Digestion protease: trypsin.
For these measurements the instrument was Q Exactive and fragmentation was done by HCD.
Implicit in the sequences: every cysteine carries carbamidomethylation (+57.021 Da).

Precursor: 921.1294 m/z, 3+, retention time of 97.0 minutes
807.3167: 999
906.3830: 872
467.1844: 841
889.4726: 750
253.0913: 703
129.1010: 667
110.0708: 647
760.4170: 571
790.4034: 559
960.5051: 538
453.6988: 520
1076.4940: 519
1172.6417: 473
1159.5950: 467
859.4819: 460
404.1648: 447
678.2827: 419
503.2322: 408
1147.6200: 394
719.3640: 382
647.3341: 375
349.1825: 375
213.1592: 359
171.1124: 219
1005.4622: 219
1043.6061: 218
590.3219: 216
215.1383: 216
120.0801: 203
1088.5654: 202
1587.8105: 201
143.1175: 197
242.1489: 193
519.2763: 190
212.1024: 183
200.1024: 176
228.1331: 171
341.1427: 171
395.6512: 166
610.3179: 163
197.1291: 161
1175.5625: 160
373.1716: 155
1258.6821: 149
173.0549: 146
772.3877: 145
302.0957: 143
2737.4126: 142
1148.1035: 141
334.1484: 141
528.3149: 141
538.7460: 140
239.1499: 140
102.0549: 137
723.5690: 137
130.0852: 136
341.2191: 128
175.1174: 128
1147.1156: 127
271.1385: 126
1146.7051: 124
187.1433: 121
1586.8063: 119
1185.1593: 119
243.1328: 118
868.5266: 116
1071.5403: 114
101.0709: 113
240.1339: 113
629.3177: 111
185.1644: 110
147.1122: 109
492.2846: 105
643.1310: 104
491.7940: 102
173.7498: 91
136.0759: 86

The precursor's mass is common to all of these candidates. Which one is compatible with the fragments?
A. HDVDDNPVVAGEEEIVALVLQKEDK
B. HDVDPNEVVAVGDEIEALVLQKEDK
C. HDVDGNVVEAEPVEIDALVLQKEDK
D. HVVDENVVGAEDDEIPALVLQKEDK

Best fit: B

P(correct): 99%
Fragment ions: y1 147.1122; y4 519.2763; y5 647.3341; y6 760.4170; y7 859.4819; y9 1043.6061; y10 1172.6417; y14 1586.8063; y21^2 1148.1035; b2 253.0913; b4 467.1844; b6 678.2827; b7 807.3167; b7^2 404.1648; b8 906.3830; b8^2 453.6988; b9 1005.4622; b9^2 503.2322; b10 1076.4940; b10^2 538.7460; b11 1175.5625; y1-H2O 129.1010; y1-NH3 130.0852; y3-H2O 373.1716; y5-H2O 629.3177; b3-H2O 334.1484; b7-NH3^2 395.6512; internal VA-CO 143.1175; internal VA 171.1124; internal GD 173.0549; internal LV-CO 185.1644; internal PN 212.1024; internal LV 213.1592; internal EI-CO 215.1383; internal AVG 228.1331; internal LQ 242.1489; internal EI 243.1328; internal GDE 302.0957; internal PNE 341.1427; internal VLQ 341.2191; internal PNEVVA 610.3179; imm Q 101.0709; imm E 102.0549; imm H 110.0708; y14 isotope 1587.8105